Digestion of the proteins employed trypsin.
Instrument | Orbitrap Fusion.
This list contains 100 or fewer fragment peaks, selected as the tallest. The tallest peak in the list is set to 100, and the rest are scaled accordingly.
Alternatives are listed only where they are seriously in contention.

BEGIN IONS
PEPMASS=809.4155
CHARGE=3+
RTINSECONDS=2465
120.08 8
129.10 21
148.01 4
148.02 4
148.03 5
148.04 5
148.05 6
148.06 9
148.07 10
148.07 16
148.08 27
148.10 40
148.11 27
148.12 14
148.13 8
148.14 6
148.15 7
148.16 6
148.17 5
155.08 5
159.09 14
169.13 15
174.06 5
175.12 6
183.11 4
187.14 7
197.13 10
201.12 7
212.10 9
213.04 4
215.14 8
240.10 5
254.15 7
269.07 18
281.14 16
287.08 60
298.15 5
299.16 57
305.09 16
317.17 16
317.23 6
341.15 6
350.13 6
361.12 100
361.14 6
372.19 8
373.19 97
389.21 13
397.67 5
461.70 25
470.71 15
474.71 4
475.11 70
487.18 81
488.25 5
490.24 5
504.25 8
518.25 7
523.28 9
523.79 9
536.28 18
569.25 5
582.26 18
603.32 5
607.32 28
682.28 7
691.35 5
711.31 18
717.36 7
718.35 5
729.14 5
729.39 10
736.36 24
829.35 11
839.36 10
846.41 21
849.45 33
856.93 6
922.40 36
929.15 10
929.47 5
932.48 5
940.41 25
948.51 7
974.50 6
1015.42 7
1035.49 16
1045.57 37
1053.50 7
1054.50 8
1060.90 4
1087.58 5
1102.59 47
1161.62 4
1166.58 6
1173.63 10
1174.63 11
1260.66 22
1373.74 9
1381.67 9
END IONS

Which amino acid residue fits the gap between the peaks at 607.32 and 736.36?
Subtraction gives 129.04, which matches the residue mass of glutamate (E) (129.04).

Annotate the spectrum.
[(120.08, "F immonium"), (129.10, "y1-H2O"), (201.12, "y2-NH3"), (254.15, "int GPV"), (372.19, "y4-NH3"), (389.21, "y4"), (461.70, "b10-H2O++"), (470.71, "b10++"), (518.25, "b11-H2O++"), (523.28, "y10++"), (523.79, "y10++ iso1"), (536.28, "y5"), (582.26, "b7"), (607.32, "y6"), (711.31, "b8"), (718.35, "y7-H2O"), (736.36, "y7"), (839.36, "b9"), (849.45, "y8"), (922.40, "b10-H2O"), (940.41, "b10"), (948.51, "y9"), (1035.49, "b11-H2O"), (1045.57, "y10"), (1053.50, "b11"), (1054.50, "b11 iso1"), (1102.59, "y11"), (1166.58, "b12"), (1173.63, "y12"), (1174.63, "y12 iso1"), (1260.66, "y13"), (1373.74, "y14"), (1381.67, "b15")]

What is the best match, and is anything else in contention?
GSHGSGVEQTILSAGPVLEAFGNAK
Estimated probability: 99%

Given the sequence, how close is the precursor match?
The theoretical m/z is 809.4152, which gives an error of +0.4 ppm.

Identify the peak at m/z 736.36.
The m/z 736.36 peak is y7, meaning the last 7 residues (EAFGNAK), charge 1+.

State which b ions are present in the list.
b7, b8, b9, b10, b11, b12 and b15.

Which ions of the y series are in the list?
y4, y5, y6, y7, y8, y9, y10, y11, y12, y13 and y14.